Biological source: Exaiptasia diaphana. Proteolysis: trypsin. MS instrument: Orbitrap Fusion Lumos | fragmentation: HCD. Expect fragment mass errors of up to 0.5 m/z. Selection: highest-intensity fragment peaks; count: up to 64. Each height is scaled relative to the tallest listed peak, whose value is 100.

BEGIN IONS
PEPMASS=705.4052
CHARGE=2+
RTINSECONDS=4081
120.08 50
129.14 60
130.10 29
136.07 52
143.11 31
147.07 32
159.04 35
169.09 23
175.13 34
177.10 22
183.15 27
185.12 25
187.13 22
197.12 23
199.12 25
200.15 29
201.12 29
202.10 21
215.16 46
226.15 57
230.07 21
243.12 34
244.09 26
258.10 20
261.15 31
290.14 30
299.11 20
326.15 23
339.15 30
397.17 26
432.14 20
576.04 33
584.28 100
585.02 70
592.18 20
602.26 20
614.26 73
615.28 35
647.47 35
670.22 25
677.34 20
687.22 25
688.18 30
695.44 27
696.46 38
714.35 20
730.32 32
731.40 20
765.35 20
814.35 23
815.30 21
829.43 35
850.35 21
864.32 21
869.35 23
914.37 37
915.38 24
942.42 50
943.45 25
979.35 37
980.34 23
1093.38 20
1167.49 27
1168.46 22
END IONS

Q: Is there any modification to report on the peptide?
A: No modifications to list.

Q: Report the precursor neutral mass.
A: 1408.796 Da, i.e. (m/z − 1.00728) × 2.

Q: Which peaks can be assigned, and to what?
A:
147.07,y1 +K
261.15,y2 +N
602.26,y5 +ELV
730.32,y6 +Q
829.43,y7 +V
942.42,y8 +L
1167.49,y10 +PQ
243.12,b2 +LE
129.14,y1-H2O
215.16,a2
584.28,y10++ or y5-H2O
696.46,precursor-H2O++
943.45,y8 iso1
1168.46,y10 iso1

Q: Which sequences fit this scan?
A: LEPQLVQELVNK - very strong

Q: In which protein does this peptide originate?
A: EF-hand domain-containing protein (A0A913Y062), residues 8 to 19.

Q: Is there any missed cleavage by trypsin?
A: It has none.

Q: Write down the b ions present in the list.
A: b2.

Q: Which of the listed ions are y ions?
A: y1, y2, y5, y6, y7, y8 and y10.